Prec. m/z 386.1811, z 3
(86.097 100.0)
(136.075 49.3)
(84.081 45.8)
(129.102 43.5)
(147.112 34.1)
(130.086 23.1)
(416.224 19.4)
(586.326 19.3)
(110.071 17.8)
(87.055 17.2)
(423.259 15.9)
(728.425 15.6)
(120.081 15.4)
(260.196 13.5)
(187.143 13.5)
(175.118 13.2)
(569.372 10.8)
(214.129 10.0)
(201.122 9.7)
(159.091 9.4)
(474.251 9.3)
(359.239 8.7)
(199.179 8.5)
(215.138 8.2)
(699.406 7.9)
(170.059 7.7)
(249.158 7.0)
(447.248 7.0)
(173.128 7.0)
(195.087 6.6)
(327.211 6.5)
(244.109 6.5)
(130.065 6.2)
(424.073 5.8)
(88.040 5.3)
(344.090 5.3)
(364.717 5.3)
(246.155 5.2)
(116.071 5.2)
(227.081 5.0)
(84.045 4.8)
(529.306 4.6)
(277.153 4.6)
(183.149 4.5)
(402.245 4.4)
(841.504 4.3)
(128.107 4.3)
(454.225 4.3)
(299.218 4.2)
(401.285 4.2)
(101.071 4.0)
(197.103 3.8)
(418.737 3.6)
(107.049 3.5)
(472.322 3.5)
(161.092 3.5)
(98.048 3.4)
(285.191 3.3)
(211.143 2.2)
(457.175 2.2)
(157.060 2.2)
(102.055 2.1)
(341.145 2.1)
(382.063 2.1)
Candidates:
1) NC(+45.99)GHIYYIK | very high
Elemental formula: C52H77N13O13S2
Calculated monoisotopic mass: 1155.5205 Da
Mass error: +0.8 ppm
Explained intensity: 58%
Cleavages seen: 7 of 8
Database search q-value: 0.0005
Protein's organism: Saccharomyces cerevisiae
Precursor neutral mass: 1155.521 Da
Peak labels:
(86.097 100.0) = imm L/I
(136.075 49.3) = imm Y
(84.081 45.8) = imm K-17
(129.102 43.5) = y1-18
(147.112 34.1) = y1
(130.086 23.1) = y1-17
(416.224 19.4) = ?
(586.326 19.3) = y4
(110.071 17.8) = imm H
(87.055 17.2) = a1
(423.259 15.9) = y3
(728.425 15.6) = ?
(120.081 15.4) = ?
(260.196 13.5) = y2
(187.143 13.5) = ?
(175.118 13.2) = ?
(569.372 10.8) = ?
(214.129 10.0) = ?
(201.122 9.7) = ?
(159.091 9.4) = ?
(474.251 9.3) = ?
(359.239 8.7) = ?
(199.179 8.5) = ?
(215.138 8.2) = ?
(699.406 7.9) = y5
(170.059 7.7) = ?
(249.158 7.0) = internal-IY-28
(447.248 7.0) = y7^2+
(173.128 7.0) = ?
(195.087 6.6) = internal-GH
(327.211 6.5) = ?
(244.109 6.5) = ?
(130.065 6.2) = ?
(424.073 5.8) = ?
(88.040 5.3) = ?
(344.090 5.3) = ?
(364.717 5.3) = ?
(246.155 5.2) = ?
(116.071 5.2) = ?
(227.081 5.0) = ?
(84.045 4.8) = ?
(529.306 4.6) = ?
(277.153 4.6) = internal-IY
(183.149 4.5) = ?
(402.245 4.4) = ?
(841.504 4.3) = ?
(128.107 4.3) = ?
(454.225 4.3) = ?
(299.218 4.2) = ?
(401.285 4.2) = ?
(101.071 4.0) = ?
(197.103 3.8) = ?
(418.737 3.6) = y6^2+
(107.049 3.5) = ?
(472.322 3.5) = ?
(161.092 3.5) = ?
(98.048 3.4) = ?
(285.191 3.3) = ?
(211.143 2.2) = ?
(457.175 2.2) = ?
(157.060 2.2) = ?
(102.055 2.1) = ?
(341.145 2.1) = ?
(382.063 2.1) = ?

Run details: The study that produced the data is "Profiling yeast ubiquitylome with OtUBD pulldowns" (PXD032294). The sample was prepared from Saccharomyces cerevisiae. Sample conditions: material: whole cell lysate, affinity pulldown eluate; medium: YPD; time: mid-exponential phase. Proteins were digested with trypsin. Measured on Q Exactive.